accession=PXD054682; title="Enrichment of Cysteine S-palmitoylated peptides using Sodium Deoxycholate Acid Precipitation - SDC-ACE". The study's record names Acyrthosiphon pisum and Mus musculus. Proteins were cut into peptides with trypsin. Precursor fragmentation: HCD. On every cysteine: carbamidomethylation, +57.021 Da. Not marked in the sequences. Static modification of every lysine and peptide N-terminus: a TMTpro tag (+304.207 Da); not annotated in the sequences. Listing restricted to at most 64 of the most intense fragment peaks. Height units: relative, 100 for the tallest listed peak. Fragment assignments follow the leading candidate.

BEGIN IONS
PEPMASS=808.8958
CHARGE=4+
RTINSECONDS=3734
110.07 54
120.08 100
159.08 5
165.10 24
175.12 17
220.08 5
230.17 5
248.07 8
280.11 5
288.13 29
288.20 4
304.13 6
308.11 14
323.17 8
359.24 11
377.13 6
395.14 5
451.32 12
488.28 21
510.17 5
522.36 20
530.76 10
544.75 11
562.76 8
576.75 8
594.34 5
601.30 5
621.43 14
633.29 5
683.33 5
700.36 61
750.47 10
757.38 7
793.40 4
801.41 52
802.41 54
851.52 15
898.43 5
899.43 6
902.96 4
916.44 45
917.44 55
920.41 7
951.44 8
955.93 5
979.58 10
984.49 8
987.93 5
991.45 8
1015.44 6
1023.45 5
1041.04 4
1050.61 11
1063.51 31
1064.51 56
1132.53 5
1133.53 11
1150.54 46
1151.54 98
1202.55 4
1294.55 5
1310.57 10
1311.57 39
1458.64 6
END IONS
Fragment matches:
451.32 y1 +K
522.36 y2 +A
621.43 y3 +V
750.47 y4 +E
851.52 y5 +T
979.58 y6 +Q
1050.61 y7 +A
594.34 y8++ +H
902.96 y14++
984.49 y15++ +Y
1041.04 y16++ +L
1015.44 b6
576.75 b7++ +H
633.29 b8++ +L
987.93 b14++
1023.45 b15++ +A
951.44 b6-CH4SO
110.07 immonium H
Top candidate: SEM[+15.9949]EM[+15.9949]AHLYSLCDAAHAQTEVAK (very strong, 99%)
Error: +1.4 ppm
Matched intensity: 18%
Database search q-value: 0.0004
Observed mass: 3231.554 Da